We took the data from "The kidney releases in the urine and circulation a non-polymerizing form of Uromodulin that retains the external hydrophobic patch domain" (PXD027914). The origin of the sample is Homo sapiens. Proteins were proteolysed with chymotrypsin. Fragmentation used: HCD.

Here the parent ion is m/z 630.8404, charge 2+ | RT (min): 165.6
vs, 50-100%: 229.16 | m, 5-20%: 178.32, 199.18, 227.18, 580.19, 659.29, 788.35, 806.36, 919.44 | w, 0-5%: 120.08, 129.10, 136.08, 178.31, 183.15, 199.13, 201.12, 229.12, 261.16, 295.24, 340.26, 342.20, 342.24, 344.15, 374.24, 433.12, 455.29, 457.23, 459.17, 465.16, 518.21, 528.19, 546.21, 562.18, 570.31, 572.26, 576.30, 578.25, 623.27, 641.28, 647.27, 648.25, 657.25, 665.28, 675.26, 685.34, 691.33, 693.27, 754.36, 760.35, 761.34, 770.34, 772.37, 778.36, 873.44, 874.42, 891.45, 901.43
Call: LIFSDDDLLPL
Match confidence: firm, 99%
Modifications: none
Formula: C59H93N11O19
Error: +1.1 ppm
Explained intensity: 66%
Bond coverage: 7 of 10
Protein: Mannosyl-oligosaccharide 1,2-alpha-mannosidase IA (MAN1A1, P33908)
Location: 616-626
Organism: Homo sapiens
Precursor neutral mass: 1259.666 Da
Stretches of unproven order: S4-D5, P10-L11
Ion assignments:
Imm-F	120.08
a_2	199.18
int(DL-CO)	201.12
b_2	227.18
int(DL)	229.12
y_2	229.16
int(IF)	261.16
int(DLL)	342.20
y_3	342.24
int(DDL)	344.15
b_3	374.24
int(SDDD)	433.12
int(DDLL)	457.23
int(DDDL)	459.17
int(FSDD)	465.16
b_5	576.30
b_6	691.33
a_7	778.36
b_7-H2O	788.35
b_7	806.36
a_8	891.45
b_8-H2O	901.43
b_8	919.44